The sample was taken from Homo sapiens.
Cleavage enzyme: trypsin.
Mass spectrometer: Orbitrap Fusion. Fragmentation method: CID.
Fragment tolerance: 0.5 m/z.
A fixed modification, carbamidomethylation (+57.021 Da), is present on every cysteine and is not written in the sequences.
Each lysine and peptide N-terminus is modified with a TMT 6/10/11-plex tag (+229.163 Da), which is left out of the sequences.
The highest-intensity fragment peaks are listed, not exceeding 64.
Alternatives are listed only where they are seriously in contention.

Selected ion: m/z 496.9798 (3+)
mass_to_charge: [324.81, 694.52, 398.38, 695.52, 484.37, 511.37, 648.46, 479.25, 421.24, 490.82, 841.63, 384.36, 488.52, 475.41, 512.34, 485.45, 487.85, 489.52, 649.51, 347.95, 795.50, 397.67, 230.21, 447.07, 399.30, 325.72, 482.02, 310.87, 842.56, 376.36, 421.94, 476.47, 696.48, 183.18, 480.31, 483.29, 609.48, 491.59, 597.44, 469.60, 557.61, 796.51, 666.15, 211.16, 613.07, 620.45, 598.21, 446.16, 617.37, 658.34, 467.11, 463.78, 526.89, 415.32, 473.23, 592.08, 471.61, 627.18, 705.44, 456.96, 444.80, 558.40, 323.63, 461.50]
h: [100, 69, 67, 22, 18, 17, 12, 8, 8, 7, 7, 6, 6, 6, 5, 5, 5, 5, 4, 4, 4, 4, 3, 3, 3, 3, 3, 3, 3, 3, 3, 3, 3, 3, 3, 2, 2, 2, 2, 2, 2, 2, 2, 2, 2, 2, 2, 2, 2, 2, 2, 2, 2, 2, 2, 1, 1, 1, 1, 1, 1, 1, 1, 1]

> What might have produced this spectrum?
APLHFPIPVIR
Assignment confidence: secure, 99%

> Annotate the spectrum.
484.37 [y4]; 597.44 [y5]; 694.52 [y6]; 347.95 [y6^2]; 841.63 [y7]; 421.24 [y7^2]; 511.37 [b3]; 648.46 [b4]; 324.81 [b4^2]; 795.50 [b5]; 398.38 [b5^2 or b2]; 485.45 [y4+i]; 512.34 [b3+i]; 649.51 [b4+i]; 695.52 [y6+i]; 796.51 [b5+i]; 842.56 [y7+i]

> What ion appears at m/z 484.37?
The identity of the m/z 484.37 peak is y4: the last 4 residues (PVIR), charge 1+.